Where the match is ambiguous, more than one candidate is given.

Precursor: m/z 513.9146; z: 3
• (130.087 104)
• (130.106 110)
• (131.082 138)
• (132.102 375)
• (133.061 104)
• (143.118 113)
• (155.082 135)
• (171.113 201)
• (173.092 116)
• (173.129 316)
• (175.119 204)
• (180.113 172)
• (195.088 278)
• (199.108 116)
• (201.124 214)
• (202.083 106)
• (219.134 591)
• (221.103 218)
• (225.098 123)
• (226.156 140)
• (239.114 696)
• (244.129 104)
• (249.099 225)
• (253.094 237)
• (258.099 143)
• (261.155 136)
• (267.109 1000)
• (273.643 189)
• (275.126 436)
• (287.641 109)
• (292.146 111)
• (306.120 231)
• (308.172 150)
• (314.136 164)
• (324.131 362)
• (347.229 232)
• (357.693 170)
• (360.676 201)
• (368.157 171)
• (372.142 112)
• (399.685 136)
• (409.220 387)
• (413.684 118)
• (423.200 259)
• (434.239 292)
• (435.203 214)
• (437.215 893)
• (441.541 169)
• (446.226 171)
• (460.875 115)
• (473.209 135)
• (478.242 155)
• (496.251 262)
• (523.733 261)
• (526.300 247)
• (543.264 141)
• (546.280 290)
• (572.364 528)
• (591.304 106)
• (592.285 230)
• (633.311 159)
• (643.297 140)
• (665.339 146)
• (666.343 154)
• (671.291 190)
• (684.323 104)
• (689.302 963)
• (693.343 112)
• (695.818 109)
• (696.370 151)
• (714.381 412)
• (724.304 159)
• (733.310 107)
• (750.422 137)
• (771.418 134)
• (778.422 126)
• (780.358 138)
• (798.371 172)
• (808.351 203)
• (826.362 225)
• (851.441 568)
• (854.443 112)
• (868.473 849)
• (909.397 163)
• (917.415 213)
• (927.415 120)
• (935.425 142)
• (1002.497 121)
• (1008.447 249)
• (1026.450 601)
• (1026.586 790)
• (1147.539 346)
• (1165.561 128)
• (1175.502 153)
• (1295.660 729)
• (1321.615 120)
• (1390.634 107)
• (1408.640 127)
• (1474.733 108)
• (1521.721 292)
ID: HEGLHN(+0.98)HHTEKSL (0.99)
PTMs: deamidation on N6
Calculated monoisotopic mass: 1538.7226 Da
Precursor error: -0.4 ppm
Backbone bonds with an ion: 9 of 12
Peak labels: 132.102: y1 | 201.124: y2-18 | 219.134: y2 | 239.114: a2 | 249.099: b2-18 | 267.109: b2 | 287.641: b5^2+ | 306.120: b3-18 | 308.172: internal GLH | 324.131: b3 | 347.229: y3 | 357.693: y6^2+ | 368.157: internal HTE | 409.220: a4 | 413.684: b7^2+ | 423.200: internal GLHN(+0.98) | 437.215: b4 | 446.226: internal TEKS | 473.209: b8-18^2+ | 496.251: internal HTEK | 523.733: b9-18^2+ | 543.264: y9-18^2+ | 671.291: b6-18 | 689.302: b6 | 695.818: b12-18^2+ | 696.370: y6-18 | 714.381: y6 | 798.371: a7 | 808.351: b7-18 | 826.362: b7 | 851.441: y7 | 1175.502: b10-18 | 1321.615: b11 | 1390.634: b12-18 | 1408.640: b12

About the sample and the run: The sample derives from Caenorhabditis elegans. Conditions of this sample: strain: syp-4::ha(ie29); gfp::cosa-1(meIs8); genotype: HA-tagged SYP-4, GFP-tagged COSA-1; material: meiotic nuclei from germline; time: young adult (48 hours after L1); medium: peptone-enriched nematode growth medium with E. coli OP50; treatment: bait: anti-HA antibody (SYP-4::HA); extract: anti-HA immunoprecipitation, in-gel digestion. Digestion was done with chymotrypsin.